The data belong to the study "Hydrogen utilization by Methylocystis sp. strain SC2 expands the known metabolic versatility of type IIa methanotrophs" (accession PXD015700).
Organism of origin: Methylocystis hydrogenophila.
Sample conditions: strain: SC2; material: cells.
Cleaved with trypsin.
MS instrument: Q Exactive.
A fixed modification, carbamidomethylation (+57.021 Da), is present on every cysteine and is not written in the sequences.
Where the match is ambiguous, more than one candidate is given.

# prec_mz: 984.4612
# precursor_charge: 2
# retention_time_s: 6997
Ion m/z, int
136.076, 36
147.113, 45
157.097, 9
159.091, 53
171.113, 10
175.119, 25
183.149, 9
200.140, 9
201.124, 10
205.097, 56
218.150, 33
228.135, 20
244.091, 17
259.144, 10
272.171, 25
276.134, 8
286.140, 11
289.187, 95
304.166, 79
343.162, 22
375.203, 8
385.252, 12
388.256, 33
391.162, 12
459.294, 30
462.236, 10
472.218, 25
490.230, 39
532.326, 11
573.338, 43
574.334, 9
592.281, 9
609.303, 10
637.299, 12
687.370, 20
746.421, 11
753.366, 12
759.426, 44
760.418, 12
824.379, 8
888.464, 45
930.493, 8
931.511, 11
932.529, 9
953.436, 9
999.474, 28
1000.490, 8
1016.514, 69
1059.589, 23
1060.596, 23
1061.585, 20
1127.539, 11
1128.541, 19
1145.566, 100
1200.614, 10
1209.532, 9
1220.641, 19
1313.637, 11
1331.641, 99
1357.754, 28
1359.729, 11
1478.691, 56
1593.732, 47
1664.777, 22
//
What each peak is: 147.113 is y1 +K, 218.150 is y2 +A, 289.187 is y3 +A, 388.256 is y4 +V, 459.294 is y5 +A, 573.338 is y6 +N, 888.464 is y8 +EW, 1016.514 is y9 +Q, 1145.566 is y10 +E, 1331.641 is y11 +W, 1593.732 is y13 +DF, 1664.777 is y14 +A, 205.097 is b2 +FG, 304.166 is b3 +V, 375.203 is b4 +A, 490.230 is b5 +D, 637.299 is b6 +F, 1209.532 is b10, 200.140 is y2-H2O, 201.124 is y2-NH3, 1127.539 is y10-H2O, 1128.541 is y10-NH3, 1313.637 is y11-H2O, 824.379 is y14-NH3²⁺, 472.218 is b5-H2O, 462.236 is a5, 609.303 is a6, 157.097 is int. GV, 171.113 is int. VA, 228.135 is int. GVA, 286.140 is int. VAD, 343.162 is int. GVAD, 159.091 is imm(W)
Interpretation: FGVADFWEQEWNAVAAK
Assignment confidence: 0.90
Modified residues: none | Molecular formula: C93H126N22O26 | Precursor error: -6.9 ppm | Intensity explained: 67% | Bond coverage: 15 of 16 | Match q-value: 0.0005 | Source protein: Uncharacterized protein (EHO51_01660, A0A3G8M0W8) | Location: 97-113 | Observed mass: 1966.908 Da